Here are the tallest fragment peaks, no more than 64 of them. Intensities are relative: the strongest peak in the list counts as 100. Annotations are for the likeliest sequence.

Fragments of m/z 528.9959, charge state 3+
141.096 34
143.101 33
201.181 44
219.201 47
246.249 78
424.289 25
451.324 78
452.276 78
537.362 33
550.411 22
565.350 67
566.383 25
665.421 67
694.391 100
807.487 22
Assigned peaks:
a_1	424.289
y_1	451.324
b_1	452.276
a_2	537.362
b_2	565.350
y_3	665.421
b_3	694.391
b_4	807.487
Suggested sequence: [+304.2054]-FLELLDVK[+304.2054] (confidence 0.99)
Modifications: an iTRAQ 8-plex tag on the N-terminus and an iTRAQ 8-plex tag on K8
Precursor mass error: -5.6 ppm
Bond coverage: 6 of 7
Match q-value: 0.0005
Protein's organism: Thermococcus eurythermalis

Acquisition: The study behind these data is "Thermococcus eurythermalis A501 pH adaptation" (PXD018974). Taxon: Thermococcus eurythermalis. The proteome of the piezophilic hyperthermophilic archaeon Thermococcus eurythermalis A501 was profiled to study cross-stress adaptation. This dataset covers pH adaptation: cells grown at low pH (pH 4) or high pH (pH 9), compared with optimal conditions (85°C, pH 7, 2.3% NaCl), with four replicate cultures per condition quantified by 8-plex iTRAQ. Experimental condition: strain: A501; material: cells; medium: Thermococcales rich medium; time: mid-exponential phase; mixed conditions: pH 4, pH 7 (control), pH 9; genome: CP008887-CP008888. The protease here was trypsin. Instrument for these spectra: TripleTOF 5600.